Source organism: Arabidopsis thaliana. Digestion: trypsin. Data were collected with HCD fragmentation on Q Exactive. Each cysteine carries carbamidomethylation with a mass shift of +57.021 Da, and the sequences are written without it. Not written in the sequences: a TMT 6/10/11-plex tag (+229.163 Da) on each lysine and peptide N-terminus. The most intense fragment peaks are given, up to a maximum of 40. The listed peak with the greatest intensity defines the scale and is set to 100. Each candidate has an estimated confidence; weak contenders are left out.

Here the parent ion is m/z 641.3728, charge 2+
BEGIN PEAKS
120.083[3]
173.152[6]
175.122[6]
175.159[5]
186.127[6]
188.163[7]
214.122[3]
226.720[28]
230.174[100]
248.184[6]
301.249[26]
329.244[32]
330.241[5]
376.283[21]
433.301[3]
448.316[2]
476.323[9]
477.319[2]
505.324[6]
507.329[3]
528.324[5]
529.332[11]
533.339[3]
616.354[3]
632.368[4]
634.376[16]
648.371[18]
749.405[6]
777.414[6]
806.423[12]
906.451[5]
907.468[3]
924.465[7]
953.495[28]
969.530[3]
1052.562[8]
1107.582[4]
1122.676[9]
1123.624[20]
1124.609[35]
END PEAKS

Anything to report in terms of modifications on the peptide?
No, nothing to report.

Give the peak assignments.
376.283 is y1, 505.324 is y2, 634.376 is y3, 749.405 is y4, 806.423 is y5, 953.495 is y6, 329.244 is b1, 476.323 is b2, 533.339 is b3, 648.371 is b4, 777.414 is b5, 906.451 is b6, 616.354 is y3-H2O, 301.249 is a1, 448.316 is a2, 632.368 is parent-H2O++, 120.083 is immonium F, 230.174 is intact tag, 477.319 is b2 13C, 907.468 is b6 13C

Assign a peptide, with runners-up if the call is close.
VFGDEEK
Probability correct: 0.99
Alternative assignments: -

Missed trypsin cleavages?
It has none.